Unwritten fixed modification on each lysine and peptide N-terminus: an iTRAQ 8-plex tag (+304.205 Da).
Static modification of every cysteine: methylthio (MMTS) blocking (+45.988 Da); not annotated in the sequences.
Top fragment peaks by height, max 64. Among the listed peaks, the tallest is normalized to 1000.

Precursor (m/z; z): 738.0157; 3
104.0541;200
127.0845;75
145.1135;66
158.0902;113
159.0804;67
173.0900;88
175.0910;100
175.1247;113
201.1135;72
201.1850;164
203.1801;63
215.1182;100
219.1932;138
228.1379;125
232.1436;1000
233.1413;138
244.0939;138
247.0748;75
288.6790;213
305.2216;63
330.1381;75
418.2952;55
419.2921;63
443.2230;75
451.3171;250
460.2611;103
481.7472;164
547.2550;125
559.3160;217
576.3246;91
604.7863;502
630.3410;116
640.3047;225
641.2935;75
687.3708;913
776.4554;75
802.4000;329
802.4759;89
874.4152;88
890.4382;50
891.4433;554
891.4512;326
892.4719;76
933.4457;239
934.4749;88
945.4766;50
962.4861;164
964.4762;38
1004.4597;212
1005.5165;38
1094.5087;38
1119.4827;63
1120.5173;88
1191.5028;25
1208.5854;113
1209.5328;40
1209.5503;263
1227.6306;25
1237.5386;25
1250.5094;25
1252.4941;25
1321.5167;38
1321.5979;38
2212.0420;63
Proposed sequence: RDAEDAMDAMDGAVLDGR - secure, 99%
Molecular formula: C81[13C]7H146N27[15N]O34S2 | Calculated mass: 2211.0203 Da | Matched intensity: 57% | Cleavages seen: 9 of 17 | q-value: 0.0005 | Protein match: Serine/arginine-rich splicing factor 2 (SRSF2, Q01130) | Protein positions: 66-83 | Neutral mass: 2211.025 Da | Residues whose order the peaks leave open: R1-D2, A3-D5, M7-D8, G12-A13, V14-D16, G17-R18
Interpreted peaks: 232.1436 is y2 +GR | 559.3160 is y5 +VLD | 687.3708 is y7 +GA | 802.4000 is y8 +D | 933.4457 is y9 +M | 1321.5979 is y13 | 288.6790 is b2^2+ +RD | 891.4512 is b5 +AED | 962.4861 is b6 +A | 481.7472 is b6^2+ | 604.7863 is b8^2+ +MD | 640.3047 is b9^2+ +A | 158.0902 is y1-NH3 | 330.1381 is y3-NH3 | 443.2230 is y4-NH3 | 630.3410 is b3-NH3 | 874.4152 is b5-NH3 | 945.4766 is b6-NH3 | 1191.5028 is b8-NH3 | 2212.0420 is parent | 244.0939 is DGA internal | 247.0748 is MD internal | 104.0541 is imm(M)

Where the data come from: The sample comes from Homo sapiens. Sample conditions: strain: Calu-3; material: cells. Peptides were produced with trypsin as the protease. The mass spectrometer used for acquisition was TripleTOF 5600.